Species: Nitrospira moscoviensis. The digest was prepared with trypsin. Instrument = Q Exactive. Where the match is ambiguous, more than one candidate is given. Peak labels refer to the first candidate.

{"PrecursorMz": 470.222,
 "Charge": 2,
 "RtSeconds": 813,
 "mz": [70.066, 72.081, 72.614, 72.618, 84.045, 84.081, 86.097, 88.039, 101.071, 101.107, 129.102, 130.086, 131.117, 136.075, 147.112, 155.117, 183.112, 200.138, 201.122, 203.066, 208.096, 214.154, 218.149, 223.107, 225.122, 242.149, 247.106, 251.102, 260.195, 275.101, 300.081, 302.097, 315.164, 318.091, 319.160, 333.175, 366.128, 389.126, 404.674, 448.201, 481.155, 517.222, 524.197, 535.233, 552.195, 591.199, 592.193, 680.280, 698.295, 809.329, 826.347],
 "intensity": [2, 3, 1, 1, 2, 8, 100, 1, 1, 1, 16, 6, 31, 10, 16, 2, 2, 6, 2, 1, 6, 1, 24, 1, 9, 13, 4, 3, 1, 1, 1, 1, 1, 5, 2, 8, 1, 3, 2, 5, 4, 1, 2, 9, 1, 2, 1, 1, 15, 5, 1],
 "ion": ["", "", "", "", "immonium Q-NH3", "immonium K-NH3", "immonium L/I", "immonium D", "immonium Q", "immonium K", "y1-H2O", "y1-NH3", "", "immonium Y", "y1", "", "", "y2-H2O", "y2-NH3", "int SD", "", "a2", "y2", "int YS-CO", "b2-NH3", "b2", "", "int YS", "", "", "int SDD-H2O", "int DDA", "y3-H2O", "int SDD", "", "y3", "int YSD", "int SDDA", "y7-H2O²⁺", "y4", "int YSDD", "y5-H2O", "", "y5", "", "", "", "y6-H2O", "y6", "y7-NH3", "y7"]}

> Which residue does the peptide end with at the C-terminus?
K (lysine).

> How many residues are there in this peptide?
A total of 8 residues.

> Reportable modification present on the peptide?
The answer is no.

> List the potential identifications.
LQYSDDAK [99%]

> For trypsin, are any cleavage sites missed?
No, none.